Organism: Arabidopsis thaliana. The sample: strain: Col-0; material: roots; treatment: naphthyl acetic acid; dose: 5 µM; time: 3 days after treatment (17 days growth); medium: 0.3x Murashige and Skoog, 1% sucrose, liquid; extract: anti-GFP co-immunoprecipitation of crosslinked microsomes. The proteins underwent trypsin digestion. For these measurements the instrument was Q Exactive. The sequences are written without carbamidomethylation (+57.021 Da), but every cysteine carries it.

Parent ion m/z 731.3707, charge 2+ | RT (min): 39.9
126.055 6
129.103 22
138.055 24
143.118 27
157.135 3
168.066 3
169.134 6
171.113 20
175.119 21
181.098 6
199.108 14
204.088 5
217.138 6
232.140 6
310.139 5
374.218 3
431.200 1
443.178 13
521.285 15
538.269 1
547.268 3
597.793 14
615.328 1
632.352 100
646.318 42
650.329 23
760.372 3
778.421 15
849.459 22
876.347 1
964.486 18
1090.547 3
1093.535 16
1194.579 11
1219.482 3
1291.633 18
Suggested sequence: AVPTEDAKEFAQR (confidence 0.99)
Calculated monoisotopic mass: 1460.7260 Da
Backbone bonds with an ion: 10 of 12
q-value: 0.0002
Protein match: Ras-related protein RABA4c (RABA4C, Q9FE79)
Neutral mass: 1460.727 Da
Matched peaks: a(2) = 143.118 | b(2) = 171.113 | y(1) = 175.119 | PT-H2O internal = 181.098 | PT internal = 199.108 | y(3) = 374.218 | PTED internal = 443.178 | y(4) = 521.285 | y(9)^2+ = 547.268 | y(10)^2+ = 597.793 | y(11)^2+ = 646.318 | y(5) = 650.329 | y(6) = 778.421 | y(7) = 849.459 | y(8) = 964.486 | y(9) = 1093.535 | y(10) = 1194.579 | y(11) = 1291.633